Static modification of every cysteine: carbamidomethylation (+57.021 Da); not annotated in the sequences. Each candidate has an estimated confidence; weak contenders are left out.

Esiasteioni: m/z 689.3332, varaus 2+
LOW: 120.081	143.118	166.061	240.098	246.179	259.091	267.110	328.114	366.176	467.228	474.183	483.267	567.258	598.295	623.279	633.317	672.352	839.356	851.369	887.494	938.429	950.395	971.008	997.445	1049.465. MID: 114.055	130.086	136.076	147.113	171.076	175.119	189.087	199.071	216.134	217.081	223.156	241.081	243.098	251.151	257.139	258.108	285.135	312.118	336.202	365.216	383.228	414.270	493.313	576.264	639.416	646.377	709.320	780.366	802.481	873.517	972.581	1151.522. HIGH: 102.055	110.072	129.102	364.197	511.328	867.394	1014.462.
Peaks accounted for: 102.055 (Imm-E) | 110.072 (Imm-H) | 114.055 (b1) | 120.081 (Imm-F) | 136.076 (Imm-Y) | 175.119 (y1) | 223.156 (LH-CO internal) | 251.151 (LH internal) | 257.139 (HF-CO internal) | 285.135 (HF internal) | 336.202 (a3) | 364.197 (b3) | 467.228 (y3) | 567.258 (y9-H2O²⁺) | 576.264 (y9²⁺) | 598.295 (b5) | 709.320 (y5) | 780.366 (y6) | 867.394 (y7) | 997.445 (y8-NH3) | 1014.462 (y8) | 1151.522 (y9)
Proposed peptide: (ac)-ALHFSANQYER - 99%
Modifications: acetylation on the N-terminus
Formula: C61H88N18O19
Calculated monoisotopic mass: 1376.6473 Da
Precursor mass error: +3.3 ppm

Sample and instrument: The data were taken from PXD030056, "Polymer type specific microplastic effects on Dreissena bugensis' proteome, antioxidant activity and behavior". Sample species: Dreissena rostriformis bugensis. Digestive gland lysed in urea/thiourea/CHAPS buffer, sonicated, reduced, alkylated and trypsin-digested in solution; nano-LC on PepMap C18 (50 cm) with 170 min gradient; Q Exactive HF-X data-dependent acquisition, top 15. Conditions of this sample: material: digestive gland. Digest: trypsin. Note that the instrument was Q Exactive HF-X.